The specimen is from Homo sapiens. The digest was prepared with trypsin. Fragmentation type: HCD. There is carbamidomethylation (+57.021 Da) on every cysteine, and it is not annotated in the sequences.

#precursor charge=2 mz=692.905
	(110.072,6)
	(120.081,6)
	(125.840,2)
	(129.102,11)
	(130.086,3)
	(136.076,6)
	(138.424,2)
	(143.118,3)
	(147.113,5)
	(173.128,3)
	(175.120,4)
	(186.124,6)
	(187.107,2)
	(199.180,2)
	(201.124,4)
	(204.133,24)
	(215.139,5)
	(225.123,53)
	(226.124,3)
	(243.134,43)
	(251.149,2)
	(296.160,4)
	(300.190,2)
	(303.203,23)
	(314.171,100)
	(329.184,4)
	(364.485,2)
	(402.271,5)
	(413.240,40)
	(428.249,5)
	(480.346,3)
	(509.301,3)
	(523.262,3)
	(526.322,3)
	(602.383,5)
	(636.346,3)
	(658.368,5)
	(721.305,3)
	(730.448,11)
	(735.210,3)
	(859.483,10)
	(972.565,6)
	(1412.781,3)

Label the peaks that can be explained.
129.102 y1-18 | 130.086 y1-17 | 147.113 y1 | 173.128 int SL-28 | 186.124 y2-18 | 187.107 y2-17 | 201.124 int SL | 204.133 y2 | 215.139 a2 | 225.123 b2-18 | 243.134 b2 | 296.160 b3-18 | 300.190 int SLV | 303.203 y3 | 314.171 b3 | 329.184 int GASL | 402.271 y4 | 413.240 b4 | 526.322 b5 | 602.383 y6 | 730.448 y8 | 859.483 y9 | 972.565 y10

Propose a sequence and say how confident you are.
(+42.01)-SLAVLEGASLVVGK
ID confidence: almost certain
Alternatives: -